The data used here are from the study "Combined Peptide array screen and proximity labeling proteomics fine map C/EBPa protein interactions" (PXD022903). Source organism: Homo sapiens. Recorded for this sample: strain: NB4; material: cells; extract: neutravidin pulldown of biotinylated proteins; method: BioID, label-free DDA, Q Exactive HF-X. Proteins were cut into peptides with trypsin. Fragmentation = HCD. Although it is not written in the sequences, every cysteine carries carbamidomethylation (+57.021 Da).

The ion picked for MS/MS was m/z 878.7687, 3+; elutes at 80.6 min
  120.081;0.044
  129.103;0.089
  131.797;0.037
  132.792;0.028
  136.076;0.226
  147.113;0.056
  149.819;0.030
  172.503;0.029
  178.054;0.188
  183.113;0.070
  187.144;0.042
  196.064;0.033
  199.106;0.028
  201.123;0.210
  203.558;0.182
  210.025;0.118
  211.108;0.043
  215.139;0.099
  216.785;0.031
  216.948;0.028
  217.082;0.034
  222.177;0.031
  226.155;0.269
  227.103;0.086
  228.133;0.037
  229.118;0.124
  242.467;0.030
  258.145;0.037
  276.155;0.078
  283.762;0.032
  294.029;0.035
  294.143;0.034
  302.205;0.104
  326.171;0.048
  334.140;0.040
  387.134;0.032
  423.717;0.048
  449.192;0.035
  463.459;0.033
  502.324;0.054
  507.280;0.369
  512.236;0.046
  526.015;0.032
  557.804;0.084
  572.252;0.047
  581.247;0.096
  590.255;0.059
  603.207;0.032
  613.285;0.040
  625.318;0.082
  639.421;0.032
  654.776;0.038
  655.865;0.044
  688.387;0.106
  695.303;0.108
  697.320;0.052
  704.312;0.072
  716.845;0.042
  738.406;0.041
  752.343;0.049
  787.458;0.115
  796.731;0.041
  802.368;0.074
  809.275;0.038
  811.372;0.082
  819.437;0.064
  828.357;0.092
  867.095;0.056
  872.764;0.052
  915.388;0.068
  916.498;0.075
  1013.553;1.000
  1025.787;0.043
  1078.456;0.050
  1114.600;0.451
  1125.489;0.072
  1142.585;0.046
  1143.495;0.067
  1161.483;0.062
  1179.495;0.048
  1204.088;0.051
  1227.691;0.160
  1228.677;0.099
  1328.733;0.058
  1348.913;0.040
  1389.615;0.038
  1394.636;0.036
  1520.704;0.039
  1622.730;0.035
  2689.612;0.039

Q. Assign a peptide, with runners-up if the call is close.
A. EVPKPECSESYTLTPEVGELIEK
Estimated confidence: 0.99
Competing matches: none found

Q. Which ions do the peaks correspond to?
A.
147.113,y(1)
276.155,y(2)
502.324,y(4)
688.387,y(6)
787.458,y(7)
916.498,y(8)
1013.553,y(9)
507.280,y(9)(2+)
1114.600,y(10)
557.804,y(10)(2+)
1227.691,y(11)
1328.733,y(12)
229.118,b(2)
326.171,b(3)
1143.495,b(10)
572.252,b(10)(2+)
704.312,b(12)(2+)
1520.704,b(13)
811.372,b(14)(2+)
129.103,y(1)-H2O
258.145,y(2)-H2O
655.865,y(12)-H2O(2+)
211.108,b(2)-H2O
1125.489,b(10)-H2O
695.303,b(12)-H2O(2+)
752.343,b(13)-NH3(2+)
802.368,b(14)-H2O(2+)
201.123,a(2)
872.764,precursor-H2O(3+)
187.144,TL-CO internal
199.106,TP internal
215.139,TL internal
217.082,SE internal
226.155,PK internal
227.103,PE internal
387.134,PEC internal
512.236,PEVGE internal
603.207,PECSE internal
625.318,PEVGEL internal
136.076,imm(Y)

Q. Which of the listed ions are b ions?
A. b2, b3, b10, b12, b13 and b14.